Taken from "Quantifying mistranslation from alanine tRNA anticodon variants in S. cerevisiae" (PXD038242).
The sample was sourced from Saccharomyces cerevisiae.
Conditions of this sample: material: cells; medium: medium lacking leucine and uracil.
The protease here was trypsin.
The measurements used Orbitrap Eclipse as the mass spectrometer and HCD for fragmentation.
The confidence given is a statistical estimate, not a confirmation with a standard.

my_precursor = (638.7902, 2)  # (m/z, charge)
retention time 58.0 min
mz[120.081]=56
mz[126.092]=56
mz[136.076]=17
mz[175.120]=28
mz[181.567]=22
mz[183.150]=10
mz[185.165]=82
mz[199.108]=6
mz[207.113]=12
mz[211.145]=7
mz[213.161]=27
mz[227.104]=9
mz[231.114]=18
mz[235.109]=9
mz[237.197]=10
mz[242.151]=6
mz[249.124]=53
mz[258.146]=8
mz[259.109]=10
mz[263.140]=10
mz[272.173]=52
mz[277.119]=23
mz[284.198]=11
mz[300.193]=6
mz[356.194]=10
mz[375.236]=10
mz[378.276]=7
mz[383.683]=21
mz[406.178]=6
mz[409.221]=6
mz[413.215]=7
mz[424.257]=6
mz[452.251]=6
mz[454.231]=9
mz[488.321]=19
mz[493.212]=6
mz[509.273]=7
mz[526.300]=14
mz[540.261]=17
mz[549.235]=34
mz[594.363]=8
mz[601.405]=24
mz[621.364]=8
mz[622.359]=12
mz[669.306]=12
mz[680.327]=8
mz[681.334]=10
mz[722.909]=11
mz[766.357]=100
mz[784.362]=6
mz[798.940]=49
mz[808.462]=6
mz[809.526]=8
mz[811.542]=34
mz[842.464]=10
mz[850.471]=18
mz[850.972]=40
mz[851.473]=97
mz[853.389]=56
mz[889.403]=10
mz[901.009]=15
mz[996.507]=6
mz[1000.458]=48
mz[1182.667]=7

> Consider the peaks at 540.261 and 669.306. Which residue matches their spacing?
Between the peaks lies a gap of 129.045, matching glutamate (E), for which the residue mass is 129.043.

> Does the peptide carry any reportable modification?
No, there is none to report.

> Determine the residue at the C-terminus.
Arginine (R)

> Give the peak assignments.
175.120	y1 +R
409.221	y3 +YA
540.261	y4 +M
669.306	y5 +E
766.357	y6 +P
383.683	y6++
853.389	y7 +S
1000.458	y8 +F
277.119	b2 +EF
259.109	b2-H2O
406.178	b3-H2O
493.212	b4-H2O
249.124	a2
120.081	imm(F)
136.076	imm(Y)

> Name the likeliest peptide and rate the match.
EFFSPEMYAR (high, 99%)

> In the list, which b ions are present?
b2.